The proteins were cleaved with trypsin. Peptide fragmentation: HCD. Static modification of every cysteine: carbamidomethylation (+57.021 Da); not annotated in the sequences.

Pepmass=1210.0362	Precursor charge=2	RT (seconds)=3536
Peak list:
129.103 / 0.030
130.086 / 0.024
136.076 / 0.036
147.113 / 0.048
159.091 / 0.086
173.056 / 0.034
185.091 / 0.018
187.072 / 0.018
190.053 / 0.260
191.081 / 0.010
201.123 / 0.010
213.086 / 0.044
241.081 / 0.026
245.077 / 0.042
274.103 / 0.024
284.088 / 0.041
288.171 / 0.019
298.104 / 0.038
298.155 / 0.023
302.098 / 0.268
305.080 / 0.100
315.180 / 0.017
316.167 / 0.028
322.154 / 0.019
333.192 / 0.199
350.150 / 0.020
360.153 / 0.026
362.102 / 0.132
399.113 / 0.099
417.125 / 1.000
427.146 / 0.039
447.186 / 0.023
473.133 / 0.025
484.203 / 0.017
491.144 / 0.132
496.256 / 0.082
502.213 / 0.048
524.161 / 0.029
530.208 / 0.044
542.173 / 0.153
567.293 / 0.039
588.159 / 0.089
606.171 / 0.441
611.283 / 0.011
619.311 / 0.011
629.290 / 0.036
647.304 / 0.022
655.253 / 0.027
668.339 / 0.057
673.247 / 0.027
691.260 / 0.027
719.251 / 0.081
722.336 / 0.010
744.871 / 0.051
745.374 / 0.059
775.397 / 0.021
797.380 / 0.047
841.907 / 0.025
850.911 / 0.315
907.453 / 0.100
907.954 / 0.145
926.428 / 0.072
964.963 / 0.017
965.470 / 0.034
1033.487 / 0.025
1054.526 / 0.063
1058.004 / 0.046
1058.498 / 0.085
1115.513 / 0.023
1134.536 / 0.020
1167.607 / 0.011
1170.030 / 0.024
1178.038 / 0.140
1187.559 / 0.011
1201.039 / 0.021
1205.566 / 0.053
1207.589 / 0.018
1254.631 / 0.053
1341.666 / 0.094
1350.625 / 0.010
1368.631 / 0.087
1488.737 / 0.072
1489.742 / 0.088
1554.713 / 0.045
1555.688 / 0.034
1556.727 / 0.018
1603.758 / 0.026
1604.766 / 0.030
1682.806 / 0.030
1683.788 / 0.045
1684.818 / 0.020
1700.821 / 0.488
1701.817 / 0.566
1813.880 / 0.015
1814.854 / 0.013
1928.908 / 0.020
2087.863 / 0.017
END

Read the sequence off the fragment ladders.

Since the precursor at m/z 1210.0362 has charge 2+, its neutral mass is 2418.058 Da.

y ions: C-terminus first, starting mass water plus a proton (19.018):
y1 147.113: +128.095 = K
y2 333.192: +186.079 = W
y3 496.256: +163.064 = Y
y4 567.293: +71.037 = A
y5 668.339: +101.046 = T
y6 797.380: +129.041 = E
y7 926.428: +129.048 = E
y8 1054.526: +128.098 = K
y9 1167.607: +113.081 = L/I
y10 1254.631: +87.024 = S
y11 1341.666: +87.035 = S
y12 1488.737: +147.071 = F
y13 1603.758: +115.021 = D
y14 1700.821: +97.063 = P
How far from the last y ion to MH+? 718.24 = a gap that this step does not resolve

b series, N-terminal end first, starting from the mass of a proton (1.007):
b1 190.053: +189.046 = M(+15.99) with the terminal +42.01
b2 305.080: +115.027 = D
b3 362.102: +57.022 = G
b4 491.144: +129.042 = E
b5 606.171: +115.027 = D
b6 719.251: +113.080 = L/I

Match = (+42.01)-M(+15.99)DGEDIPDFSSLKEETAYWK, mass (calc.) = 2418.057 Da. The mass differences alone cannot distinguish L from I.

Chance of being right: 99%
Peak labels: {"129.103": "y1-H2O", "130.086": "y1-NH3", "136.076": "imm Y", "147.113": "y1", "159.091": "imm W", "173.056": "internal-DG", "185.091": "internal-PD-CO", "187.072": "internal-GE", "190.053": "b1", "201.123": "internal-SL", "213.086": "internal-PD", "241.081": "b2-CH4SO", "245.077": "internal-ED", "284.088": "internal-DGE-H2O", "298.104": "b3-CH4SO", "302.098": "internal-DGE", "305.080": "b2", "315.180": "y2-H2O", "316.167": "y2-NH3", "322.154": "internal-YW-CO", "333.192": "y2", "350.150": "internal-YW", "360.153": "internal-PDF", "362.102": "b3", "417.125": "internal-DGED", "427.146": "b4-CH4SO", "447.186": "internal-PDFS", "473.133": "b4-H2O", "491.144": "b4", "496.256": "y3", "542.173": "b5-CH4SO", "567.293": "y4", "588.159": "b5-H2O", "606.171": "b5", "619.311": "y10-NH3++", "647.304": "internal-PDFSSL", "655.253": "b6-CH4SO", "668.339": "y5", "691.260": "a6", "719.251": "b6", "744.871": "y12++", "745.374": "y12++ isotope", "797.380": "y6", "841.907": "y14-H2O++", "850.911": "y14++", "907.453": "y15++", "907.954": "y15++ isotope", "926.428": "y7", "964.963": "y16++", "965.470": "y16++ isotope", "1054.526": "y8", "1058.004": "y18++", "1058.498": "y18++ isotope", "1115.513": "y19++", "1167.607": "y9", "1178.038": "precursor-CH4SO++", "1201.039": "precursor-H2O++", "1254.631": "y10", "1341.666": "y11", "1488.737": "y12", "1489.742": "y12 isotope", "1603.758": "y13", "1604.766": "y13 isotope", "1682.806": "y14-H2O", "1683.788": "y14-NH3", "1700.821": "y14", "1701.817": "y14 isotope", "1928.908": "y16"}